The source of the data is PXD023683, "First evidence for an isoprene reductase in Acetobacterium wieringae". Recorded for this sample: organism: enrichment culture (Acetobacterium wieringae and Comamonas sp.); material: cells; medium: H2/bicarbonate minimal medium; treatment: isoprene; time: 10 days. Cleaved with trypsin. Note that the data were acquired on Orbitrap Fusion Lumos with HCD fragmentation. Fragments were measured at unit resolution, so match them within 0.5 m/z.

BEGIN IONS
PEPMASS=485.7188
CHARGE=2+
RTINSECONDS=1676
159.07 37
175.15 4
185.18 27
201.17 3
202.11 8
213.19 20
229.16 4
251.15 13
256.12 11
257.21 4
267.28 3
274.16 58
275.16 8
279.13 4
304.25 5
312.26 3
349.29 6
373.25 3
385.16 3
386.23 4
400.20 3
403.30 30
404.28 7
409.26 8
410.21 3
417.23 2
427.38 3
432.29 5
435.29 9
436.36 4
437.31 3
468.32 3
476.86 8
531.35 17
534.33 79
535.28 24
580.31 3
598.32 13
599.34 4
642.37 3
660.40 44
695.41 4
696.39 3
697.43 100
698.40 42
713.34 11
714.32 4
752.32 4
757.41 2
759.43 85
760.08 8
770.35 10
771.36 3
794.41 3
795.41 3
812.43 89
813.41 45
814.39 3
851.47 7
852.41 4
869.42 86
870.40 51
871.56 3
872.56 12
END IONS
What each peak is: y5 (697.43), y6 (812.43), y7 (869.42), y4 (534.33), b3 or y2 (274.16), y7 M+1 (870.40), y6 M+1 (813.41), y5 M+1 (698.40), b2 (159.07), y3 (403.30), y4 M+1 (535.28), b3-H2O (256.12), y7^2+ (435.29), a4 (409.26), y3 M+1 (404.28), y7-H2O (851.47), y3-NH3 (386.23), y6-H2O (794.41)
Possible sequences:
- TGDYMERV [99%]
PTMs: none
Formula: C40H63N11O15S
Monoisotopic mass: 969.4226 Da
Mass error: +0.5 ppm
Share of listed intensity explained: 64%
Bonds covered: 5 of 7
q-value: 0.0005
Residues the ladder does not order: E6-V8